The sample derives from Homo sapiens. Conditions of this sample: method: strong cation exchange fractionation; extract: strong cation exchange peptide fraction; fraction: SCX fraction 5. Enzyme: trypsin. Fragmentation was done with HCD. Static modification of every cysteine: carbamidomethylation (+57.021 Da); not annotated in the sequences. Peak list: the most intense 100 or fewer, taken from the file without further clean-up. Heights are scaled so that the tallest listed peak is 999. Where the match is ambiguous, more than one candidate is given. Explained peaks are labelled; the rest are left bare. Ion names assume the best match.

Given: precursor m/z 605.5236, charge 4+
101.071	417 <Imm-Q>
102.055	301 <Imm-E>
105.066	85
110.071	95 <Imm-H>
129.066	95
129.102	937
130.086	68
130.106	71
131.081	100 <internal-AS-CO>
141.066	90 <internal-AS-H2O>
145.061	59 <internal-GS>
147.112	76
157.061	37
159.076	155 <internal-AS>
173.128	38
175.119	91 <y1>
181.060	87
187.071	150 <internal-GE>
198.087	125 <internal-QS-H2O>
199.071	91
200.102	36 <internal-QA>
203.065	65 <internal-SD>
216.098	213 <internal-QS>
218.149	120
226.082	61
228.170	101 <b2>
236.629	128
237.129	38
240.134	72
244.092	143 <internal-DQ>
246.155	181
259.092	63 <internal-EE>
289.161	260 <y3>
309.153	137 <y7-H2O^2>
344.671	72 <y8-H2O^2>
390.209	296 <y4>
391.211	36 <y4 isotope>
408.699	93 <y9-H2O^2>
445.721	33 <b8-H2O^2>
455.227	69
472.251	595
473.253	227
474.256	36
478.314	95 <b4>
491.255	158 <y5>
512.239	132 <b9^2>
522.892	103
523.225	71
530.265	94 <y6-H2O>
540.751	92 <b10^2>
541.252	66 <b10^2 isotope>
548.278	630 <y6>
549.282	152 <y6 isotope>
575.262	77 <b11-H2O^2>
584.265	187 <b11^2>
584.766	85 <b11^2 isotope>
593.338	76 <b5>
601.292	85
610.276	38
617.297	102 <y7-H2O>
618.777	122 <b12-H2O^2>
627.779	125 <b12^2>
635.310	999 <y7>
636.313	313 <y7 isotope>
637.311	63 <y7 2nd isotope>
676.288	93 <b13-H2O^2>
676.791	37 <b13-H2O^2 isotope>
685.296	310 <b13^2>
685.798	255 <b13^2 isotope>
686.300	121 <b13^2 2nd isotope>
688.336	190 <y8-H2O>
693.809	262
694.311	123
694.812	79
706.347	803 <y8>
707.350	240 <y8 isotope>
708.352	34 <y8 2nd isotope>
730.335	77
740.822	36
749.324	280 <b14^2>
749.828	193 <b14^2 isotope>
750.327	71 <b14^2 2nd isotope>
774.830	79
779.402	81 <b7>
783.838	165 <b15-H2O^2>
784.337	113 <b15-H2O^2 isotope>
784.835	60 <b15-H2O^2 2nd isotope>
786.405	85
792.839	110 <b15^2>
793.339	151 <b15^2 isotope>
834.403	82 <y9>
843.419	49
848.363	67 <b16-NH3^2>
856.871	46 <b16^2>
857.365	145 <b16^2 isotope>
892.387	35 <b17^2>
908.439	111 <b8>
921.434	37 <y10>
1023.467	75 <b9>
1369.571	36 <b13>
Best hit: VKHLDGEEDGSSDQSQASGTTGGR isolated at M+1 [strong, 90%]
Modified residues: none | Chemical formula: C94H152N32O43 | Monoisotopic mass: 2417.0691 Da | Backbone bonds with an ion: 19 of 23 | From protein: Melanoma-associated antigen D2 (MAGED2, Q9UNF1) | Protein positions: 180-203 | Precursor neutral mass: 2418.065 Da (M+1 peak) | Order not shown by the fragments: V1-K2, H3-L4, G6-E7